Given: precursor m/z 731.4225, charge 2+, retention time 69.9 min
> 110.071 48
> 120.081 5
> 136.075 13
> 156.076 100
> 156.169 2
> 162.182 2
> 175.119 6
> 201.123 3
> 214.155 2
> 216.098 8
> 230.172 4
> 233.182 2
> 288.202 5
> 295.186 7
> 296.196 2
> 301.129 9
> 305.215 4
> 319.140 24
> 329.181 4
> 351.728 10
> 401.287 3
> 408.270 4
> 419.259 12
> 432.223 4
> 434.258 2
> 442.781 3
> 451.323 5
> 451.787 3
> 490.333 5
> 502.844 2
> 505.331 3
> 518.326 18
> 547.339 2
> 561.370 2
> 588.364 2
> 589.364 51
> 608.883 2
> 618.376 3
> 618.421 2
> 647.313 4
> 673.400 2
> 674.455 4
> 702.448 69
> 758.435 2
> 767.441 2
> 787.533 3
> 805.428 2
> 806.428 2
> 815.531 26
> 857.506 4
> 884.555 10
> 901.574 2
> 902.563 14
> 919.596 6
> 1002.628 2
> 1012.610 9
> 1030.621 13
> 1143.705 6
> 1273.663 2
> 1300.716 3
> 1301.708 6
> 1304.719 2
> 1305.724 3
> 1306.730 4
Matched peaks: [(110.071, "H immonium"), (136.075, "Y immonium"), (156.076, "y1+"), (201.123, "int(LS)"), (216.098, "int(SQ)"), (301.129, "y2-H2O+"), (305.215, "cleaved tag"), (319.140, "y2+"), (329.181, "int(LSQ)"), (419.259, "b1+"), (432.223, "y3+"), (490.333, "a2+"), (518.326, "b2+"), (561.370, "a3+"), (589.364, "b3+"), (647.313, "y5+"), (674.455, "a4+"), (702.448, "b4+"), (787.533, "a5+"), (815.531, "b5+"), (884.555, "b6-H2O+"), (902.563, "b6+"), (1002.628, "a7+"), (1012.610, "b7-H2O+"), (1030.621, "b7+"), (1143.705, "b8+")]
Sequence: (+304.21)-NVALLSQLYH
Reliability: 0.99
Mass error: -0.5 ppm | Matched intensity: 79% | Protein match: ELAV-like protein 1 (ELAVL1, Q15717) | Taxon: Homo sapiens | Termini: one end was not made by the enzyme

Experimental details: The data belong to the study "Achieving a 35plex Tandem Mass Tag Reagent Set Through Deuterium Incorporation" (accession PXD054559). The biological source of the sample is Homo sapiens. Sample details: material: cells. The digest was prepared with trypsin. Fragmentation mode: HCD.